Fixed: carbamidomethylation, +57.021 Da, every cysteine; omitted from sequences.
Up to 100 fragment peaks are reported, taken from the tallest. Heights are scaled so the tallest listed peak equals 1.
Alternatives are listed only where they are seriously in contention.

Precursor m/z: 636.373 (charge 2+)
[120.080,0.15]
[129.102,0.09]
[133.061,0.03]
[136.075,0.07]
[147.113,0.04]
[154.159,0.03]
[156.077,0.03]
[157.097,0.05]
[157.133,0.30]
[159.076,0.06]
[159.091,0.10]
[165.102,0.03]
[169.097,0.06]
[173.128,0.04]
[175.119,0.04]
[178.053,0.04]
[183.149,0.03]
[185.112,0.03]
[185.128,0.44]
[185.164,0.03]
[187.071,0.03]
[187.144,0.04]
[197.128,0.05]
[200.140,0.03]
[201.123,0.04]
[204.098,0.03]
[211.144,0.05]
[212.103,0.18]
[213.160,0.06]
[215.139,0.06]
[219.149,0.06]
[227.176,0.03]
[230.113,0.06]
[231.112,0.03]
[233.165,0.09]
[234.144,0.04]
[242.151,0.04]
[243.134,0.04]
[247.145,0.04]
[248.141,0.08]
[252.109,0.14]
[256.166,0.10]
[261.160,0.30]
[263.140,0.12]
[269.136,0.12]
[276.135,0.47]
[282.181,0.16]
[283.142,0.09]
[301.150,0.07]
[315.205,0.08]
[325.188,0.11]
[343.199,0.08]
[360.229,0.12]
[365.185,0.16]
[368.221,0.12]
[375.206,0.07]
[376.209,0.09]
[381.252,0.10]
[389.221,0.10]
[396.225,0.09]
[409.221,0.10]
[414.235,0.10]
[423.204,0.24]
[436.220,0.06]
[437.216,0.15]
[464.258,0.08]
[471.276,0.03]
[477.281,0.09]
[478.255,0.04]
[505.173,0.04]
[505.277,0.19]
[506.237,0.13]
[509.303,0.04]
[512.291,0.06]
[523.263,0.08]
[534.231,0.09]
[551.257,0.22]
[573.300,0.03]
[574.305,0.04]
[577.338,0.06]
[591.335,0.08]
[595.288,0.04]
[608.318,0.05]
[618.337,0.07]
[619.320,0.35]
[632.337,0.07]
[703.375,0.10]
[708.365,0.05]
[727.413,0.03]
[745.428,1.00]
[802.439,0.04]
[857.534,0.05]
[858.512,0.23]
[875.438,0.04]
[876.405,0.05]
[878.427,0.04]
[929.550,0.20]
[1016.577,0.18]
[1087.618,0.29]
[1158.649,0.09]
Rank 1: LAASALPALVMSK [confident, 99%]
Mods: none; Molecular formula: C57H102N14O16S; Calculated monoisotopic mass: 1270.7319 Da; Matched intensity: 43%; Cleavages seen: 11 of 12; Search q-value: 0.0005; From protein: Large ribosomal subunit protein uL4 (Rpl4, Q9D8E6); Position in protein: 128-140; Protein's organism: Mus musculus; Neutral mass: 1270.731 Da; Stretches of unproven order: P7-A8
Peak assignments: y1-H2O 129.102; y1 147.113; a2 157.133; b2 185.128; int AAS-H2O 212.103; int AAS 230.113; y2 234.144; b3 256.166; int ALP 282.181; int AASA 301.150; a4 315.205; b4-H2O 325.188; b4 343.199; y3 365.185; int PALV 381.252; b5-H2O 396.225; b5 414.235; y4 464.258; b6-H2O 509.303; int PALVM 512.291; y5 577.338; y7-H2O 727.413; y7 745.428; y8 858.512; y9 929.550; y10 1016.577; y11 1087.618; y12 1158.649

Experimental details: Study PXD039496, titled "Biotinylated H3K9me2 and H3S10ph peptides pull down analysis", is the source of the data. The sample under study is from Mus musculus. The sample: strain: EGFP-SSC cell line; material: spermatogonial stem cell lysate; treatment: H3S10ph peptide bait; time: 48 h differentiation co-culture; extract: biotin-streptavidin peptide pull-down, on-bead digest. Digestion of the proteins employed trypsin. Tandem mass spectra were obtained on Orbitrap Fusion Lumos. These are deconvoluted peaks, so an ion of higher charge, the precursor included, can appear at its 1+ m/z.